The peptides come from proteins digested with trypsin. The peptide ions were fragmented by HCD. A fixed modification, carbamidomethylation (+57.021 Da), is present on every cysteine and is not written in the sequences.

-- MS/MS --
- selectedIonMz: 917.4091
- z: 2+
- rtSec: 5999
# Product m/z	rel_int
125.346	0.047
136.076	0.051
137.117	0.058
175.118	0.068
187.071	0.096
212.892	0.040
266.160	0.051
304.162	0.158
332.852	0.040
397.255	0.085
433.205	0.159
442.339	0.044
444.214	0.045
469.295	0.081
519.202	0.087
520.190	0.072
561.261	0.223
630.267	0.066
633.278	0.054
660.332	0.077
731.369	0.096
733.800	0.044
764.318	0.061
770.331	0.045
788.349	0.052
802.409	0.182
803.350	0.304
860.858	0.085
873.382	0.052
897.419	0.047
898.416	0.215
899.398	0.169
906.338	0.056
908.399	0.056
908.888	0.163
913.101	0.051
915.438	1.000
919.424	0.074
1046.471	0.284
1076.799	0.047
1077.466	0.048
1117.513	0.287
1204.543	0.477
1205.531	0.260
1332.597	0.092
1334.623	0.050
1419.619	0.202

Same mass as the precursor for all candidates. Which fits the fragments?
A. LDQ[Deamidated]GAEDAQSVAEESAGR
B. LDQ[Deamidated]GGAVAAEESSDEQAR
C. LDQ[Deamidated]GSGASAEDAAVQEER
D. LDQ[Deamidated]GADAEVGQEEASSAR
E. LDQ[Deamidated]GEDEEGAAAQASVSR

C.

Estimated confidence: very strong, 98%
Peak identities: 175.118 y_1, 187.071 int(Q[Deamidated]G), 304.162 y_2, 433.205 y_3, 561.261 y_4, 630.267 b_7, 660.332 y_5, 731.369 y_6, 770.331 b_9-H2O, 788.349 b_9, 802.409 y_7, 803.350 y_16(2+), 860.858 y_17(2+), 908.399 p-H2O(2+), 908.888 p-NH3(2+), 1046.471 y_9, 1117.513 y_10, 1204.543 y_11, 1332.597 y_13, 1419.619 y_14